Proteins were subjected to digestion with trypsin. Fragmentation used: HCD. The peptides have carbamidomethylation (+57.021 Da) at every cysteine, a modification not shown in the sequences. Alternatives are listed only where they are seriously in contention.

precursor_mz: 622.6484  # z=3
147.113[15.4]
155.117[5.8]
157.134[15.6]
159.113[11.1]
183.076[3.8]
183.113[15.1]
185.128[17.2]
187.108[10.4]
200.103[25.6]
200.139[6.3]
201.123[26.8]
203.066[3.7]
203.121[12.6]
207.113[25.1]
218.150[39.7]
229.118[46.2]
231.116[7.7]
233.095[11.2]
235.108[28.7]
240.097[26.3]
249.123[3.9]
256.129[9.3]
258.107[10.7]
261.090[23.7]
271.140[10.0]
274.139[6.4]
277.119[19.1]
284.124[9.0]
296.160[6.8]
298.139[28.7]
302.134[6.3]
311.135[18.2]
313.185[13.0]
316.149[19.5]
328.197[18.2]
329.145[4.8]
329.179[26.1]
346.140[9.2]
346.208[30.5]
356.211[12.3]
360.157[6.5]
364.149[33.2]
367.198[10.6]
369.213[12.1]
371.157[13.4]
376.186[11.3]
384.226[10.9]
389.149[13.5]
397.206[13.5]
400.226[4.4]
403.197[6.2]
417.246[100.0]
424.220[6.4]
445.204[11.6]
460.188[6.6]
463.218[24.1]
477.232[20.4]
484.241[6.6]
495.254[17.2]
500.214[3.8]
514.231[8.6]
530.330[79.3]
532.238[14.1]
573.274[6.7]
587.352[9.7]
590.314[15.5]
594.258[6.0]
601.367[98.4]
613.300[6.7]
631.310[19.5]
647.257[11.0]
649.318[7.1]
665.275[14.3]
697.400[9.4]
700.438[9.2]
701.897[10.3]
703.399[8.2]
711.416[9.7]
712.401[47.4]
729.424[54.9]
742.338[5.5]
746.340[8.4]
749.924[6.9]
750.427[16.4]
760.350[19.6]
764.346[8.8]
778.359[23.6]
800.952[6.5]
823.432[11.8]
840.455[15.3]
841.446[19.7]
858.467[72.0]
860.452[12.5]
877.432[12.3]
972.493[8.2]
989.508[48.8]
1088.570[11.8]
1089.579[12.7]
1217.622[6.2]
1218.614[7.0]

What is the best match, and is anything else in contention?
1) IDSVSFEVMEQALAQAK: 0.99

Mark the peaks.
y1 = 147.113 | int(AL-CO) = 157.134 | int(SV-CO) = 159.113 | int(AL) = 185.128 | int(SV) = 187.108 | int(QA) = 200.103 | y2-H2O = 200.139 | a2 = 201.123 | int(DS) = 203.066 | int(VM-CO) = 203.121 | int(SF-CO) = 207.113 | y2 = 218.150 | b2 = 229.118 | int(VM) = 231.116 | int(ME-CO) = 233.095 | int(SF) = 235.108 | int(EQ-H2O) = 240.097 | int(FE-CO) = 249.123 | int(SVS-H2O) = 256.129 | int(EQ) = 258.107 | int(ME) = 261.090 | int(AQA) = 271.140 | int(SVS) = 274.139 | int(FE) = 277.119 | int(DSV-H2O) = 284.124 | b3-H2O = 298.139 | int(DSV) = 302.134 | int(EQA-H2O) = 311.135 | int(QAL) = 313.185 | b3 = 316.149 | y3-H2O = 328.197 | int(EQA) = 329.145 | y3-NH3 = 329.179 | int(SFE-H2O) = 346.140 | y3 = 346.208 | int(EVM) = 360.157 | int(SFE) = 364.149 | int(FEV) = 376.186 | int(QALA) = 384.226 | int(MEQ) = 389.149 | b4-H2O = 397.206 | y4 = 417.246 | int(MEQA) = 460.188 | int(VSFE) = 463.218 | b5-H2O = 484.241 | y9++ = 495.254 | y5 = 530.330 | y6 = 601.367 | b6-H2O = 631.310 | b6 = 649.318 | y7-NH3 = 712.401 | y7 = 729.424 | b7-H2O = 760.350 | b7 = 778.359 | y8-H2O = 840.455 | y8-NH3 = 841.446 | y8 = 858.467 | b8 = 877.432 | y9 = 989.508 | y10 = 1088.570 | y10 isotope = 1089.579 | y11 = 1217.622

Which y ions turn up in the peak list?
y1, y2, y3, y4, y5, y6, y7, y8, y9, y10 and y11.

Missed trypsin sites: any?
Missed sites: 0.

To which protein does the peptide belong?
Polyribonucleotide nucleotidyltransferase (pnp, Q6MMS2, Bdellovibrio bacteriovorus), residues 514 to 530.

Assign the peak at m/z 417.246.
The ion observed at m/z 417.246 is y4. It represents the last 4 residues (AQAK), charge 1+.